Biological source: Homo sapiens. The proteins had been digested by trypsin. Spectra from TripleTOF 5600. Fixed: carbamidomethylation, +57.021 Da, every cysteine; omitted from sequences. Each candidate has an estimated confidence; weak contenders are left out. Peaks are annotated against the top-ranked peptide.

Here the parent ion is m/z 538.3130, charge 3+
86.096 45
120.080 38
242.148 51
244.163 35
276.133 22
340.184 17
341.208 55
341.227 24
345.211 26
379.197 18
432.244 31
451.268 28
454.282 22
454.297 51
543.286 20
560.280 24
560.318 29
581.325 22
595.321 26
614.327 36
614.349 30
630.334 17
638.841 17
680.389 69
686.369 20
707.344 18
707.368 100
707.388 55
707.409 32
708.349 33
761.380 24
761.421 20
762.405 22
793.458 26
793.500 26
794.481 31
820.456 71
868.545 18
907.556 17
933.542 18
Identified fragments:
244.163 → y2 +PK
345.211 → y3 +T
432.244 → y4 +S
707.368 → y6 +FQ
820.456 → y7 +L
933.542 → y8 +L
242.148 → b2 +LQ
454.297 → b4 +VL
680.389 → b6 +PE
543.286 → y5-NH3
276.133 → FQ internal
340.184 → LPE internal
86.096 → immonium L/I
120.080 → immonium F
Sequence: LQVLPELLFQSTPK, 99%
Modified residues: none | Precursor mass error: -4.0 ppm | Share of listed intensity explained: 46% | Cleavages seen: 8 of 13 | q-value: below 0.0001 | Protein match: Slit homolog 3 protein (SLIT3, O75094) | Order taken from the database: L1-Q2, V3-L4, P5-E6, F9-Q10, P13-K14